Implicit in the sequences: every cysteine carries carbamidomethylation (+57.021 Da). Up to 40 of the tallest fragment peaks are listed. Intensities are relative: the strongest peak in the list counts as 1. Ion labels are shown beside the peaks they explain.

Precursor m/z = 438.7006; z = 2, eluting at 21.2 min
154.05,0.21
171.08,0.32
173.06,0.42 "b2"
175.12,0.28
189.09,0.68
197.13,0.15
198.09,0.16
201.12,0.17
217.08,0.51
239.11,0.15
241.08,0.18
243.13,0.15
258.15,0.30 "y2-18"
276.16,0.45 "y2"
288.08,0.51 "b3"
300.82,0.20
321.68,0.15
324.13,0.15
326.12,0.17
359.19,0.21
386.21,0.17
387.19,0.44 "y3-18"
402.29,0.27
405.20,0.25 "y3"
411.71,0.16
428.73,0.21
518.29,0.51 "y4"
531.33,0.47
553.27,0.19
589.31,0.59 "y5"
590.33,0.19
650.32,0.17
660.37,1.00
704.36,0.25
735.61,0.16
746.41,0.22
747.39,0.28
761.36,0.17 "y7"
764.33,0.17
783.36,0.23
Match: DGDALEEK [99%]
Modifications: none; Chemical formula: C35H57N9O17; Bond coverage: 6 of 7; Protein match: Propionate--CoA ligase (acs, O67872); Measured neutral mass: 875.387 Da

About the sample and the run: organism=Aquifex aeolicus. Recorded for this sample: strain: VF5; material: cells; medium: SME mineral medium with thiosulfate under H2/CO2; time: late exponential phase; extract: total protein extract (5% SDS), S-Trap digestion. Digestion: trypsin. MS/MS on Q Exactive, fragmentation by HCD.